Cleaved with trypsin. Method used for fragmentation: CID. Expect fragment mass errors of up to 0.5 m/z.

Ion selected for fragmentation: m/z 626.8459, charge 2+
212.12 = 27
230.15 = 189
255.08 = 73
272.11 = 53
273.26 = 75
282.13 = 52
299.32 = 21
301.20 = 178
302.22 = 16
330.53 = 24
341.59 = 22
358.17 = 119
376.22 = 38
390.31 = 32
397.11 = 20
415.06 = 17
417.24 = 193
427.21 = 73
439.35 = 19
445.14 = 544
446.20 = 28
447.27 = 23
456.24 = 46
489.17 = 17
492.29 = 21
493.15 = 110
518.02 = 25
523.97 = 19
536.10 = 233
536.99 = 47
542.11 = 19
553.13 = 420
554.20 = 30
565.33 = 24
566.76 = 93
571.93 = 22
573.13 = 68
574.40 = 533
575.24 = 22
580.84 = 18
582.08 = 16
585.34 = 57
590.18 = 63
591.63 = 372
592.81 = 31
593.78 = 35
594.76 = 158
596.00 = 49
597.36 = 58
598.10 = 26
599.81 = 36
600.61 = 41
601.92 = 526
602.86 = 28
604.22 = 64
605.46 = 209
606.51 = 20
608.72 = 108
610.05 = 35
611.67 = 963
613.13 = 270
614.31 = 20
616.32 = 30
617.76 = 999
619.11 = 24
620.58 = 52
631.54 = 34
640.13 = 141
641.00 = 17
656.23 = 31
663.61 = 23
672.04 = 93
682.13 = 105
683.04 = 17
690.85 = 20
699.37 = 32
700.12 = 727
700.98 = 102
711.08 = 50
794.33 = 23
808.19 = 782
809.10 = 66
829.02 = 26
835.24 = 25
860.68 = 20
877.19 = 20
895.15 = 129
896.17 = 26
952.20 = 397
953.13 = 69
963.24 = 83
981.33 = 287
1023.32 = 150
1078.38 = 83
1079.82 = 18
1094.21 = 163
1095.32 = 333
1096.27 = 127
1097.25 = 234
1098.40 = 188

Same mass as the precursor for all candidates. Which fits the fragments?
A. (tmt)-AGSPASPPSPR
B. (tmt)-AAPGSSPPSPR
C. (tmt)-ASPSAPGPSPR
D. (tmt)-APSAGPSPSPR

A, peptide (tmt)-AGSPASPPSPR. Series b and y, matched ions: 16 for A, 10 for B, 9 for C and 8 for D.

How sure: firm
What each peak is: y(2) (272.11), y(4) (456.24), y(5) (553.13), y(6) (640.13), y(7) (711.08), y(8) (808.19), y(9) (895.15), y(10) (952.20), b(1) (301.20), b(2) (358.17), b(3) (445.14), b(5) (613.13), b(6) (700.12), b(9) (981.33), b(10) (1078.38), y(5)-NH3 (536.10), b(6)-H2O (682.13), b(9)-H2O (963.24), a(3) (417.24), precursor-H2O^2 (617.76), b(3) iso1 (446.20), y(5)-NH3 iso1 (536.99), y(5) iso1 (554.20), b(5) iso1 (614.31), y(6) iso1 (641.00), b(6)-H2O iso1 (683.04), b(6) iso1 (700.98), y(8) iso1 (809.10), y(9) iso1 (896.17), y(10) iso1 (953.13)